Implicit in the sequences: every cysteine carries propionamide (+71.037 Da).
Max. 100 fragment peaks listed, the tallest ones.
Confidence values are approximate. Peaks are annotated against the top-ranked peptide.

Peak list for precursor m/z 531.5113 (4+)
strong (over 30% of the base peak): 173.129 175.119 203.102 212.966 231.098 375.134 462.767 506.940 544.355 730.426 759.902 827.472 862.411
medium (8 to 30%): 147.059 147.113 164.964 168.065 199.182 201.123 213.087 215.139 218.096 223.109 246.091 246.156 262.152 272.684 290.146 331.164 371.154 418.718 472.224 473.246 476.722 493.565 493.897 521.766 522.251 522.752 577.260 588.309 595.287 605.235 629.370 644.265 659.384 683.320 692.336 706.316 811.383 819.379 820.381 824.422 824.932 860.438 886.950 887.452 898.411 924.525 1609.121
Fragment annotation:
  175.119 y1
  544.355 y5
  272.684 y5++
  659.384 y6
  730.426 y7
  827.472 y8
  924.525 y9
  462.767 y9++
  759.902 y14++
  506.940 y14+++
  824.422 y15++
  231.098 b2
  605.235 b5
  213.087 b2-H2O
  203.102 a2
  375.134 ECA internal
  595.287 PPRDE internal
  692.336 PPRDEP internal
Possible sequences:
  TECAEPPRDEPPADGALKR 0.99
Modifications: only the fixed ones | Molecular formula: C88H143N27O32S | Mass error: +2.2 ppm | Bond coverage: 9 of 18 | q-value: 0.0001 | Protein match: Serine/threonine-protein phosphatase (PPP5C, F1N719) | Residues: 9-27 | Observed mass: 2122.016 Da

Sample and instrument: The sample was taken from Bos taurus. Sample conditions: strain: German Holstein; material: kidney cortex and medulla; medium: total mixed ration, 15% crude protein. Digested with trypsin. The instrument in this experiment was Q Exactive HF.